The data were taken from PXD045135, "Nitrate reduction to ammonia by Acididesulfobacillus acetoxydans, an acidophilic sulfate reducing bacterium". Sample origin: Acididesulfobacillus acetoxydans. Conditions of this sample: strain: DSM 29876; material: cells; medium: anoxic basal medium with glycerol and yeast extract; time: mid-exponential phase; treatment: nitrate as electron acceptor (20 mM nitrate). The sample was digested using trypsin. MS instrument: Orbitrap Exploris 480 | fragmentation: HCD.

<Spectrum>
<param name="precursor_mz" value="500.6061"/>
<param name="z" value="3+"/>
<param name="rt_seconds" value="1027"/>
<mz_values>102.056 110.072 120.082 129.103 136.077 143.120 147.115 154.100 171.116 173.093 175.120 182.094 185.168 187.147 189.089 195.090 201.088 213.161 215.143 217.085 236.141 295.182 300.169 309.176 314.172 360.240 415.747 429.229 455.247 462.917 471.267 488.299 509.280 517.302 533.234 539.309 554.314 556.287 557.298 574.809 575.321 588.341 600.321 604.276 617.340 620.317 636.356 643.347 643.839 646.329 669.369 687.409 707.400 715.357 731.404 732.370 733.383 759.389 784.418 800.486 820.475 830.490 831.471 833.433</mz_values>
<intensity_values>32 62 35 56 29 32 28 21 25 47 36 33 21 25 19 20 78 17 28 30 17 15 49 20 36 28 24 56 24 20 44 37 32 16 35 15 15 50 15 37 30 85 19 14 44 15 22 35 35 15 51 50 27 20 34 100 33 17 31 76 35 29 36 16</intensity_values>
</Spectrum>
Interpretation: LTHGFLVDEQGRK
Probability correct: 0.99
Modifications: none
Molecular formula: C66H106N20O20
Calculated monoisotopic mass: 1498.7892 Da
Matched intensity: 43%
Cleavages seen: 10 of 12
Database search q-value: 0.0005
Protein: Isoleucine--tRNA ligase (ileS, A0A8S0W560)
Protein positions: 582-594
Protein's organism: Acididesulfobacillus acetoxydans
Precursor neutral mass: 1498.796 Da
Cleavage: one end was not made by the enzyme
Annotated peaks: y1+ +K 147.12, y3+ +GR 360.24, y4+ +Q 488.30, y5+ +E 617.34, y5++ 309.18, y6+ +D 732.37, y10++ 574.81, y11++ +H 643.35, y11+++ 429.23, y12+++ +T 462.92, b2+ +LT 215.14, b5+ +HGF 556.29, b6+ +L 669.37, y1-H2O+ 129.10, y4-NH3+ 471.27, y4-NH3++ 236.14, y5-NH3+ 600.32, y5-H2O++ 300.17, y6-NH3+ 715.36, a2+ 187.15, int(HGFL) 455.25, imm. E 102.06, imm. H 110.07, imm. F 120.08